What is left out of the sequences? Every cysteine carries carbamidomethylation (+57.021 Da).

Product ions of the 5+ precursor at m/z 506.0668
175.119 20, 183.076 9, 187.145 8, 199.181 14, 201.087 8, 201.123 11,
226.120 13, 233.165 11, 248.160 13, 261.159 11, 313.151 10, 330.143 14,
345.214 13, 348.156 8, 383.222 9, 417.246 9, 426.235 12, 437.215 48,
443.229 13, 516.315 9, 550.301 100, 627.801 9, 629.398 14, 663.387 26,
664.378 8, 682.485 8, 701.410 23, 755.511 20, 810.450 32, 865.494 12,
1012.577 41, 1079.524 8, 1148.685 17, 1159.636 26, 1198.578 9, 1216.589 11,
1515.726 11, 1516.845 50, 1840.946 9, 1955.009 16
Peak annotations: y2 248.160 | internal PQS 313.151 | y3 345.214 | b4 426.235 | b11^2+ 627.801 | y7 865.494 | y8 1012.577 | y9 1159.636 | y12 1516.845
Putative IDs:
1. LPQSFNADHPFLFFIRHNPTK (prob. 90%)
PTMs: none; Chemical formula: C120H172N32O29; Monoisotopic mass: 2525.2968 Da; Precursor mass error: +0.3 ppm; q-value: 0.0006; Protein match: Serpin B6 (serpinb14, E7EXC4); Location: 406-426; Organism: Danio rerio; Observed mass: 2525.298 Da

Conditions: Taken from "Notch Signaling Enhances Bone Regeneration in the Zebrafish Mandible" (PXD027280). Species of origin: Danio rerio. The sample: material: regenerating mandible tissue. Digestion protease: trypsin. Instrument | Q Exactive HF. Processing: isotope clusters collapsed and converted to charge 1; other peaks left as measured.